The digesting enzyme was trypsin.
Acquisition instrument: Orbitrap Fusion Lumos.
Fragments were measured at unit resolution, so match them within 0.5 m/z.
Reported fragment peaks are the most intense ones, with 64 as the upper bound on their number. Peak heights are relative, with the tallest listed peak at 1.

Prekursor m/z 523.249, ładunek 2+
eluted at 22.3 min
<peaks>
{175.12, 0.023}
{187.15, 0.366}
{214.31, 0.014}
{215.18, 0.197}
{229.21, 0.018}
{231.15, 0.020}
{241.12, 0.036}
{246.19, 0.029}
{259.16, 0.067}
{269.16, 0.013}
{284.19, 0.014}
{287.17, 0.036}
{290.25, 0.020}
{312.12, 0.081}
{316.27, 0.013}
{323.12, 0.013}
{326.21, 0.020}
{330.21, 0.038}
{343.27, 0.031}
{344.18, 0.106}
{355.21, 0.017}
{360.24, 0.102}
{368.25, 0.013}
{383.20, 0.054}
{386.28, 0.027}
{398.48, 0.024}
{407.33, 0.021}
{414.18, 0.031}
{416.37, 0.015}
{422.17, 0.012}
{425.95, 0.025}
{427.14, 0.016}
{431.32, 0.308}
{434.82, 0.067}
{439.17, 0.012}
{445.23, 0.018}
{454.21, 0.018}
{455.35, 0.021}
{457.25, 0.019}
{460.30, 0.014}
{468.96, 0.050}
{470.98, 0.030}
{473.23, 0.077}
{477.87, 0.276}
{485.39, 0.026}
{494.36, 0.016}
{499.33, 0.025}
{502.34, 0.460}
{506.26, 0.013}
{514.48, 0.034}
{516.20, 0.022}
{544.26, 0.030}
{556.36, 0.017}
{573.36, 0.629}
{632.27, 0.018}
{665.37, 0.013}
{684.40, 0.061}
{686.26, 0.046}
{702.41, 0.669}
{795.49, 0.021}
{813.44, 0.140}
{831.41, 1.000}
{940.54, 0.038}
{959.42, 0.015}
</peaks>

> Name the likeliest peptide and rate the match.
DVEEAAANAR, probability 0.99

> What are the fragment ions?
175.12 y1 | 187.15 a2 | 215.18 b2 | 246.19 y2 | 287.17 y6(2+) | 326.21 b3-18 | 344.18 b3 | 360.24 y3 | 414.18 y4-17 | 431.32 y4 | 455.35 b4-18 | 473.23 b4 | 485.39 y5-17 | 502.34 y5 | 514.48 prec-18(2+) | 544.26 b5 | 573.36 y6 | 684.40 y7-18 | 686.26 b7 | 702.41 y7 | 813.44 y8-18 | 831.41 y8

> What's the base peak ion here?
m/z 831.41 is due to y8, that is, the last 8 residues (EEAAANAR), charge 1+.